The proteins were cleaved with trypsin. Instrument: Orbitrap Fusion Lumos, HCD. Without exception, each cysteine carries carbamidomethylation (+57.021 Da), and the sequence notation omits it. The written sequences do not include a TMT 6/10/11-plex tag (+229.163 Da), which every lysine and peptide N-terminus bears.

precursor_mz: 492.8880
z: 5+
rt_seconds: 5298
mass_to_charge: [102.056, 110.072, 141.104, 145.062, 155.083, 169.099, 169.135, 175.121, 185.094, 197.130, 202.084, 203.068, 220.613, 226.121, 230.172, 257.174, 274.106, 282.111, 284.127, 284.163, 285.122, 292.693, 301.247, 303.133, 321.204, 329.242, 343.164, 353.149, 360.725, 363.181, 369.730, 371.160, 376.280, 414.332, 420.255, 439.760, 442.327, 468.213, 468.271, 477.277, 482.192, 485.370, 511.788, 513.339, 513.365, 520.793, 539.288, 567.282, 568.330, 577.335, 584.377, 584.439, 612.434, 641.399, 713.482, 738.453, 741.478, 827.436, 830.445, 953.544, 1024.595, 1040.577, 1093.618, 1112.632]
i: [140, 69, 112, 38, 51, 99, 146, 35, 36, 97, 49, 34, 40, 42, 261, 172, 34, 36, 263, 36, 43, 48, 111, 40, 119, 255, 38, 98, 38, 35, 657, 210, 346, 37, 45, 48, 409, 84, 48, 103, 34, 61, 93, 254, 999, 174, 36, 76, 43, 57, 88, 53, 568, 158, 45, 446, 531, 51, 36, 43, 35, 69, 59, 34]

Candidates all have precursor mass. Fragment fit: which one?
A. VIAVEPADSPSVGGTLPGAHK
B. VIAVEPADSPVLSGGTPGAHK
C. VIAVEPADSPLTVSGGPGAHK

Answer: B

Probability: 0.99
Peak labels:
ion	m/z
b3	513.37
y5(2+)	369.73
b4	612.43
b5	741.48
y5	738.45
b2	442.33
y1	376.28
internal-PAD	284.13
tag ion	230.17
b1	329.24
y2	513.34
internal-PADS	371.16
y9(2+)	520.79
y2(2+)	257.17
y4	641.40
internal-PV-CO	169.14
immonium E	102.06
y4(2+)	321.20
internal-PA-CO	141.10
a1	301.25
y8(2+)	477.28
internal-PA	169.10
internal-PV	197.13
y9-H2O(2+)	511.79
y3	584.38
internal-PADSP	468.21
internal-PADSPV	567.28
y9	1040.58
immonium H	110.07
a3	485.37
b9-H2O	1093.62
y10(2+)	577.34
a4	584.44
internal-PG	155.08
internal-SGG	202.08
y7-H2O(2+)	439.76
y3(2+)	292.69
y8-H2O(2+)	468.27
a5	713.48
y6(2+)	420.26
y10-H2O(2+)	568.33
y8	953.54
internal-PGA	226.12
internal-SGGT	303.13
internal-SG	145.06
a2	414.33
internal-SP	185.09
internal-SPV	284.16
internal-PGAH	363.18
b8	1024.60
internal-DS	203.07
internal-ADS	274.11